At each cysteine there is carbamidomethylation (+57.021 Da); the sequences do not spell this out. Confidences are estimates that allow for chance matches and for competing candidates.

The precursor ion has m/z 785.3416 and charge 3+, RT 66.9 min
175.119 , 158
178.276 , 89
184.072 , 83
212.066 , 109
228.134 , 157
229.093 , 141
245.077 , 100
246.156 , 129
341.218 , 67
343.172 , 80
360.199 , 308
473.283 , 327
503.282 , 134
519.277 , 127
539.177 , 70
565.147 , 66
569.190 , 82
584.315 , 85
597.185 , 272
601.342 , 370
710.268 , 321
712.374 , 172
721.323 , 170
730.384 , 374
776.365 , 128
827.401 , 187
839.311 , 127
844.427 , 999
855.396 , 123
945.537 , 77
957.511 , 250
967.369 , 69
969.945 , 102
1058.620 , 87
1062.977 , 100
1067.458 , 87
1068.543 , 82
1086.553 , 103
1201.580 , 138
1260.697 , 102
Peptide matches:
  NNGESAIEQGEDEINEQLNAR plus an aluminium ion in place of three protons (+23.958 Da), site not determined (confidence 0.90)
Protein match: DNA replication licensing factor MCM2 (MCM2, P29469); Protein's organism: Saccharomyces cerevisiae; Neutral mass: 2353.003 Da
Annotated peaks:
175.119	y1
212.066	b2-NH3
228.134	internal IN
229.093	b2
245.077	internal ED
246.156	y2
343.172	y3-NH3
360.199	y3
473.283	y4
569.190	a6
584.315	y5-NH3
597.185	b6
601.342	y5
710.268	b7
712.374	y6-H2O
730.384	y6
827.401	y7-NH3
839.311	b8
844.427	y7
957.511	y8
967.369	b9
1068.543	y9-H2O
1086.553	y9
1201.580	y10

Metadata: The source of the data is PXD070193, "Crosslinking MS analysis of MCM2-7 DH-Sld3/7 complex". Sample species: Saccharomyces cerevisiae. Conditions of this sample: run type: fraction series; material: purified MCM2-7 double hexamer-Sld3/Sld7 protein complex; treatment: BS3 crosslinking; dose: 5 mM BS3; extract: tryptic peptides, size exclusion enriched crosslinked peptides; fraction: SEC fraction 10. The sample was digested using trypsin. Recorded on Orbitrap Fusion Lumos.